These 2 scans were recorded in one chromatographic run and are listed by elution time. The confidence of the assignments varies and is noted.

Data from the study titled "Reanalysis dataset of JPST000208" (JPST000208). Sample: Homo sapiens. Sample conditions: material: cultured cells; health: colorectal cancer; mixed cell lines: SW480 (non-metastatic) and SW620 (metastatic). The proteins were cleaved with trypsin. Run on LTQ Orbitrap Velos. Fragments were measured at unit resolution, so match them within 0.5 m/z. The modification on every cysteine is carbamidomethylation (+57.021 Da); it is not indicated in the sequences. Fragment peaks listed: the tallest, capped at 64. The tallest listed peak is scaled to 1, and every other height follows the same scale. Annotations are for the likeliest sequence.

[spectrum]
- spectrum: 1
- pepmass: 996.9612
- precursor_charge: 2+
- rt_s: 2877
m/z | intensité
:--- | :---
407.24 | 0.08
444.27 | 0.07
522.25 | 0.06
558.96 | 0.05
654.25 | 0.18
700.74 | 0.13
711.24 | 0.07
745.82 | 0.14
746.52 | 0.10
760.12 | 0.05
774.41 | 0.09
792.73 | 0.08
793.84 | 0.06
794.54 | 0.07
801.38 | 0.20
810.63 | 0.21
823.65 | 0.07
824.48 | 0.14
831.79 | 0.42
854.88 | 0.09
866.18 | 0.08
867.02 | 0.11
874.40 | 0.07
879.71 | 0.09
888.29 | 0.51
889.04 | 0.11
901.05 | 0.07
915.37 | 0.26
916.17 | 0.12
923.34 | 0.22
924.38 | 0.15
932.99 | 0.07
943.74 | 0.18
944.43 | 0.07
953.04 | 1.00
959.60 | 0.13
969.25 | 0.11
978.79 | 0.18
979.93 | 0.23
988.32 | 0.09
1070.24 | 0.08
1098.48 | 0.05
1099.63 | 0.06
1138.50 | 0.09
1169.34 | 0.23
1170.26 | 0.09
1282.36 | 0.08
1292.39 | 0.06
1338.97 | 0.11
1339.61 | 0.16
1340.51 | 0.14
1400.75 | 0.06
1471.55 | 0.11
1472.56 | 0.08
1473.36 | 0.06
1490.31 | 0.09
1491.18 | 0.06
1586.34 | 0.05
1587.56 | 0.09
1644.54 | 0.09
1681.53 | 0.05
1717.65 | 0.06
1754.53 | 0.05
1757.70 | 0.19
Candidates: no reliable match

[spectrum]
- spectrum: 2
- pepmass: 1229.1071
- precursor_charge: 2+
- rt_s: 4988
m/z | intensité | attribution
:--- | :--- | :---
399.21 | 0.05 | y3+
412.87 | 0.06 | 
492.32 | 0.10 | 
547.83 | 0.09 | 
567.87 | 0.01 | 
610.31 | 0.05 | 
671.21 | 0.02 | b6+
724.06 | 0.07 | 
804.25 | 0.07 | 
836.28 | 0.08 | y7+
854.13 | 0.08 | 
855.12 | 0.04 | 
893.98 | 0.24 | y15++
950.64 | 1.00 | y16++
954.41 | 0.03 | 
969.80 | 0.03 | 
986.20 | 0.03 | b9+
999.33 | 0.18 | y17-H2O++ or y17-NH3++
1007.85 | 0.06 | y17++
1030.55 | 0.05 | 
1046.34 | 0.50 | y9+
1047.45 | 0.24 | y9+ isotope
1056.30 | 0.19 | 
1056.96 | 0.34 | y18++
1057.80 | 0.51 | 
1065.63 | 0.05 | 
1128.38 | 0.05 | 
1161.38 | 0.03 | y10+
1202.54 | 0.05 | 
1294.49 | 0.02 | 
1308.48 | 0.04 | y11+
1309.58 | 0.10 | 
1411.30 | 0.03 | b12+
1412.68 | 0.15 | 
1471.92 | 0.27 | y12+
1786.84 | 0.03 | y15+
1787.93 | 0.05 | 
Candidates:
#1 TEDPDLPAFYFDPLINPISHR | 0.90